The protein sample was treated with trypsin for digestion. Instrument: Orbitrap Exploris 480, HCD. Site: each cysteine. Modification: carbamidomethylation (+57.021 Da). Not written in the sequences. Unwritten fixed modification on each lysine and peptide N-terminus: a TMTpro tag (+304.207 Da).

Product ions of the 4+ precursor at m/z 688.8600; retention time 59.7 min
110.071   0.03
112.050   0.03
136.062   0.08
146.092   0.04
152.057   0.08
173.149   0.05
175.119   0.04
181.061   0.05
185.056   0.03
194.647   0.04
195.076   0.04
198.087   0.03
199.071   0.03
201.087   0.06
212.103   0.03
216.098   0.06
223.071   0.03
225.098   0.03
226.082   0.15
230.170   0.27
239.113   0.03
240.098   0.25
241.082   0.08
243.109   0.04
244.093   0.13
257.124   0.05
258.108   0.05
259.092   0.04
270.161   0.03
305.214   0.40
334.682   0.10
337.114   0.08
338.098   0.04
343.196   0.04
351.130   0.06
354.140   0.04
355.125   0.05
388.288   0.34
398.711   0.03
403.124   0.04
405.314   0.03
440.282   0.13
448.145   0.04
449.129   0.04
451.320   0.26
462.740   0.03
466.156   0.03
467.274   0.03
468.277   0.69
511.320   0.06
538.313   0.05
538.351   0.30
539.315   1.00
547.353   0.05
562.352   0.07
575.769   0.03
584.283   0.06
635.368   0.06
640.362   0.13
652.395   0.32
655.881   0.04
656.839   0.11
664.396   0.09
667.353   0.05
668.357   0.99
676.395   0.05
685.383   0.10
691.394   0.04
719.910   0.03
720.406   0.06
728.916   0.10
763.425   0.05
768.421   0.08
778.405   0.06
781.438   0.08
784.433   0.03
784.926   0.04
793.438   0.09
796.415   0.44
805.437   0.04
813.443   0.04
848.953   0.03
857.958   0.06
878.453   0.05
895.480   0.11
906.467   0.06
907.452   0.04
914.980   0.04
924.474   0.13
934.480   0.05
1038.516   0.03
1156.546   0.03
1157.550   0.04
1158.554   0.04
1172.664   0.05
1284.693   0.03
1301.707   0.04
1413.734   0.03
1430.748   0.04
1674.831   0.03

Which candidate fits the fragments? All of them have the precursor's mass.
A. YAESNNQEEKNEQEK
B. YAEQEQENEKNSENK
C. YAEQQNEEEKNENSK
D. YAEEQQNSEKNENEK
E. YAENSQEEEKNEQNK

Candidate C: YAEQQNEEEKNENSK. Tally of matched b and y ions: 4 for A, 9 for B, 16 for C, 5 for D and 4 for E.

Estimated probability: 99%
Fragment annotation:
- 451.320: y1+
- 538.351: y2+
- 652.395: y3+
- 781.438: y4+
- 895.480: y5+
- 664.396: y6++
- 728.916: y7++
- 793.438: y8++
- 857.958: y9++
- 914.980: y10++
- 468.277: b1+
- 539.315: b2+
- 668.357: b3+
- 796.415: b4+
- 924.474: b5+
- 1038.516: b6+
- 635.368: y3-NH3+
- 763.425: y4-H2O+
- 878.453: y5-NH3+
- 655.881: y6-NH3++
- 719.910: y7-H2O++
- 720.406: y7-NH3++
- 784.433: y8-H2O++
- 784.926: y8-NH3++
- 848.953: y9-H2O++
- 778.405: b4-H2O+
- 906.467: b5-H2O+
- 907.452: b5-NH3+
- 440.282: a1+
- 511.320: a2+
- 640.362: a3+
- 768.421: a4+
- 201.087: internal AE
- 216.098: internal NE-CO
- 226.082: internal NE-H2O
- 240.098: internal EQ-H2O
- 241.082: internal EE-H2O
- 243.109: internal QN
- 244.093: internal NE
- 257.124: internal QQ
- 258.108: internal EQ
- 259.092: internal EE
- 547.353: internal KN
- 562.352: internal EK
- 676.395: internal EKN
- 691.394: internal EEK
- 805.437: internal EEKN
- 305.214: whole tag